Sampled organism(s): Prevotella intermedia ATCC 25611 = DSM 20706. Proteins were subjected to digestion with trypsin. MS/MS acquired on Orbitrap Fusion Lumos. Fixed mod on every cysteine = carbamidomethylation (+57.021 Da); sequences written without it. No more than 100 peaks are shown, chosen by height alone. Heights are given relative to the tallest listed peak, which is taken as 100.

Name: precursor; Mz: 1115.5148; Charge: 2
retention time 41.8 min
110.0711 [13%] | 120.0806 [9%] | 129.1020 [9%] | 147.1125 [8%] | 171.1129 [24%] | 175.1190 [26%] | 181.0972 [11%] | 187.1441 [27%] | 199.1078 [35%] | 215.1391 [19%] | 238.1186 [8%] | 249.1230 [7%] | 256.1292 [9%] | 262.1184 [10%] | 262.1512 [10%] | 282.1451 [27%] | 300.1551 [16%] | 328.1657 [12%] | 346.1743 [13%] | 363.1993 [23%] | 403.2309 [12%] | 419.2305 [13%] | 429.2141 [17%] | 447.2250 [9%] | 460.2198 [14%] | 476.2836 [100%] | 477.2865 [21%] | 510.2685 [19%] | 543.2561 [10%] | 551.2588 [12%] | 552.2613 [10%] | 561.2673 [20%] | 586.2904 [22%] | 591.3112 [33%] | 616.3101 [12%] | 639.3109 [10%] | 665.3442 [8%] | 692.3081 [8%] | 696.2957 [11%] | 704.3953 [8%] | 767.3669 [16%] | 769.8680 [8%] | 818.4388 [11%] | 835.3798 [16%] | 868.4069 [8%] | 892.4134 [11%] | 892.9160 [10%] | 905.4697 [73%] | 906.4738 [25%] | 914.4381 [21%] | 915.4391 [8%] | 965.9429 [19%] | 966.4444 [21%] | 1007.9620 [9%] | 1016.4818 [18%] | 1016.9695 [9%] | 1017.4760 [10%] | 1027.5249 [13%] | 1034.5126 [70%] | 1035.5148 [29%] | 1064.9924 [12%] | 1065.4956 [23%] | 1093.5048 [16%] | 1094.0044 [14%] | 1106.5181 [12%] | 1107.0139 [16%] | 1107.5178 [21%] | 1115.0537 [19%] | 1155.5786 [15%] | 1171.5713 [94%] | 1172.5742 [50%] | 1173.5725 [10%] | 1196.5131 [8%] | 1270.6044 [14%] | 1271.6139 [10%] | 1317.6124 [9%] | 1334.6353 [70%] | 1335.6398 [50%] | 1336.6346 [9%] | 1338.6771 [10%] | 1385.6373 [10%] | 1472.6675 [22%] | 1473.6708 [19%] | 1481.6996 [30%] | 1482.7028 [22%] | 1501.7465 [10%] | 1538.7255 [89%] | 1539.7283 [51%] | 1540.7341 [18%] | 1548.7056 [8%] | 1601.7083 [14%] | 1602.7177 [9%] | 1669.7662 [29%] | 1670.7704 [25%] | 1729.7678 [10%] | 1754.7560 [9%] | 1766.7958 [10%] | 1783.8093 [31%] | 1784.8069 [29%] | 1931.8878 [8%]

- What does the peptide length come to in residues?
  A total of 19 residues.

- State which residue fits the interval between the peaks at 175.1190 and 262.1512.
  Taking the difference yields 87.0322, in agreement with serine (S), residue mass 87.0320.

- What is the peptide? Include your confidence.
  TPTFNMGFYHESNIDITSR (confident, 99%)

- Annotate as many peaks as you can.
  476.28 y4; 1171.57 y10; 1538.73 y13; 905.47 y8; 1034.51 y9; 1334.64 y11; 1539.73 y13 M+1; 1335.64 y11 M+1; 1172.57 y10 M+1; 199.11 b2; 591.31 y5; 1783.81 y15; 1481.70 y12; 1035.51 y9 M+1; 1784.81 y15 M+1; 1669.77 y14; 187.14 internal-IT-CO; 282.15 b3-H2O; 175.12 y1; 906.47 y8 M+1; 1670.77 y14 M+1; 171.11 a2; 1065.50 y18++ M+1; 363.20 y3; 1482.70 y12 M+1; 586.29 y10++; 477.29 y4 M+1; 1107.52 prec-H2O++ M+2; 966.44 y16++ M+1; 561.27 b5; 215.14 internal-IT; 965.94 y16++; 1540.73 y13 M+2; 429.21 b4-H2O; 1107.01 prec-H2O++ M+1; 835.38 y14++; 300.16 b3; 460.22 internal-PTFN; 346.17 y3-NH3; 419.23 a4; 110.07 imm H; 1106.52 prec-H2O++; 1064.99 y18++; 892.41 y15++; 818.44 y7; 181.10 b2-H2O; 1766.80 y15-NH3; 1173.57 y10 M+2; 892.92 y15++ M+1; 262.15 y2; 262.12 internal-FN; 543.26 b5-H2O; 1754.76 b15; 1317.61 y11-NH3; 447.23 b4; 120.08 imm F; 1007.96 y17-NH3++; 1336.63 y11 M+2; 704.40 y6; 769.87 y13++; 692.31 b6; 1196.51 b10; 249.12 internal-TF

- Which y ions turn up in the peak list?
  y1, y2, y3, y4, y5, y6, y7, y8, y9, y10, y11, y12, y13, y14, y15, y16 and y18.

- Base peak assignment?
  m/z: 476.2836 | Ion: y4 | Description: the last 4 residues (ITSR), charge 1+

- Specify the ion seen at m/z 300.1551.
  The peak at m/z 300.1551 is assigned to b3, which represents the first 3 residues (TPT), charge 1+.

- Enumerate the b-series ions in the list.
  b2, b3, b4, b5, b6, b10 and b15.